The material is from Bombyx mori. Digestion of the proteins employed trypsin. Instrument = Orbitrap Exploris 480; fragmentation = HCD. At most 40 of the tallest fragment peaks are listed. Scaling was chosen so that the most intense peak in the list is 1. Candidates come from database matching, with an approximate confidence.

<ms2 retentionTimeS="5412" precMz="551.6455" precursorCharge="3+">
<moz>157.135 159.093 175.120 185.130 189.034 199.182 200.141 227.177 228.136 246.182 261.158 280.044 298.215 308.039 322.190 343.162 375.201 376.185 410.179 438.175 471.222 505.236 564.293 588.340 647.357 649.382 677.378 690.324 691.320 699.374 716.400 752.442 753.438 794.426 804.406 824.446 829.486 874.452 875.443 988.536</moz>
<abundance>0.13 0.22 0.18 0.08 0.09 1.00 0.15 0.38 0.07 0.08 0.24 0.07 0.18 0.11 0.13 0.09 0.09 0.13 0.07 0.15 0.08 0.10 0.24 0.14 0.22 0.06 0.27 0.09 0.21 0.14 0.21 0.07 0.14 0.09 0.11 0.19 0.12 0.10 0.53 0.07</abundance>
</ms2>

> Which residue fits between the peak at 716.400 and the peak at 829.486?
The gap is 113.086, which matches leucine or isoleucine (L/I), residue mass 113.084.

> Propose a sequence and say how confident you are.
NIAHGALFLQDNLVK
Estimated confidence: 99%

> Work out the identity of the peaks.
246.182 [y2], 588.340 [y5], 716.400 [y6], 829.486 [y7], 228.136 [b2], 564.293 [b6], 677.378 [b7], 824.446 [b8], 699.374 [y6-NH3], 200.141 [a2], 649.382 [a7], 322.190 [internal IAH], 343.162 [internal DNL], 471.222 [internal LQDN]
Probable co-eluting peptide: LIALWENNK, 2+, precursor 550.81. Ions: 227.177 [b2], 261.158 [y2], 298.215 [b3], 375.201 [y3], 690.324 [y5], 874.452 [y7]